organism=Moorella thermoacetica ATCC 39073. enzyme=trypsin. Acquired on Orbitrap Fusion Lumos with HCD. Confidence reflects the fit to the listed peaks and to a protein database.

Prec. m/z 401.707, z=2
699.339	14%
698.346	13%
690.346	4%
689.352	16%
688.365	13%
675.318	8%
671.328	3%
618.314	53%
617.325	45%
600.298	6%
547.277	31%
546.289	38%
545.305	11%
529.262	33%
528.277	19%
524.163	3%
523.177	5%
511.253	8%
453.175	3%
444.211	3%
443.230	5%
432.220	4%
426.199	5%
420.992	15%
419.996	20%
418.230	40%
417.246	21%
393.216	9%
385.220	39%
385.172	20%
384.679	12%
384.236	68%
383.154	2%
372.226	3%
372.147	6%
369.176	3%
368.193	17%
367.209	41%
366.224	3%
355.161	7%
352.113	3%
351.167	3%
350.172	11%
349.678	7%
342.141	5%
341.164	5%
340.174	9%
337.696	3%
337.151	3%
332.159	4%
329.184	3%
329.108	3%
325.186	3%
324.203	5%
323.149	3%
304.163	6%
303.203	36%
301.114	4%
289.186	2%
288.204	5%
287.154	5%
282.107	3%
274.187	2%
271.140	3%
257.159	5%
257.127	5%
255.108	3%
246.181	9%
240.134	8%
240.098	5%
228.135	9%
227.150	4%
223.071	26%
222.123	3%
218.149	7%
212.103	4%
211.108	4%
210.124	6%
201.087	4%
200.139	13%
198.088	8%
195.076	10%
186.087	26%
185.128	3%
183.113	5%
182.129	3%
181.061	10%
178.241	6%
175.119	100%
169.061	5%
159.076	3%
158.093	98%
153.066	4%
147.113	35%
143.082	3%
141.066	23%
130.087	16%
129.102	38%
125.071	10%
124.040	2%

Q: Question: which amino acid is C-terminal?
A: The residue is lysine (K).

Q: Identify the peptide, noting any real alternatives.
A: NAAENGVK, probability 0.99

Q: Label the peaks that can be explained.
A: 158.09: a2 | 617.33: y6 | 546.29: y5 | 129.10: y1-H2O | 303.20: y3 | 147.11: y1 | 529.26: y5-NH3 | 186.09: b2 | 417.25: y4 | 528.28: y5-H2O | 130.09: y1-NH3 | 688.37: y7 | 246.18: y2 | 600.30: y6-NH3 | 257.13: b3 | 240.10: b3-NH3 | 169.06: b2-NH3 | 301.11: internal-ENG | 271.14: internal-NGV

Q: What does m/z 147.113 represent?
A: That peak, m/z 147.113, is y1: the last residue (K), charge 1+.

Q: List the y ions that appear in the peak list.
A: y1, y2, y3, y4, y5, y6 and y7.